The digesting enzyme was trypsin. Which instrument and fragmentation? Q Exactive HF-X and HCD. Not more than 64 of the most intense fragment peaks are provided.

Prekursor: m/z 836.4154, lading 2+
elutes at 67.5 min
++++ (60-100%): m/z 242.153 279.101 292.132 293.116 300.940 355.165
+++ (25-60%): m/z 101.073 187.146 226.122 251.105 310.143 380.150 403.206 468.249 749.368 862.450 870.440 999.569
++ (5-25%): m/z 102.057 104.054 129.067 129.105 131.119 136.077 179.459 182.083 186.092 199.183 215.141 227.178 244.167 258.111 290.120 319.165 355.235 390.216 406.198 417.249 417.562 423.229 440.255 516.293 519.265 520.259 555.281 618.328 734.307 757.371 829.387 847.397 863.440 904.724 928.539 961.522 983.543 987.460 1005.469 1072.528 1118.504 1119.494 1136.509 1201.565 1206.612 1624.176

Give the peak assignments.
182.083: y1; 310.143: y2; 423.229: y3; 279.101: b2; 380.150: b3; 734.307: b6; 847.397: b7; 1005.469: b9; 1136.509: b10; 292.132: y2-H2O; 293.116: y2-NH3; 406.198: y3-NH3; 829.387: b7-H2O; 987.460: b9-H2O; 1118.504: b10-H2O; 251.105: a2; 290.120: int. SAM; 355.165: int. PQE; 403.206: int. ISAM; 468.249: int. PQEI; 555.281: int. PQEIS; 101.073: imm Q; 102.057: imm E; 104.054: imm M; 136.077: imm Y

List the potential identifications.
1. DYTPQEISAMILQY (99%)

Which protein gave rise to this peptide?
Chaperone protein DnaK (dnaK, A0AB35FWL2, Leuconostoc gelidum), residues 84 to 97 (shared; other genes: 1).

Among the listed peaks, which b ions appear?
b2, b3, b6, b7, b9 and b10.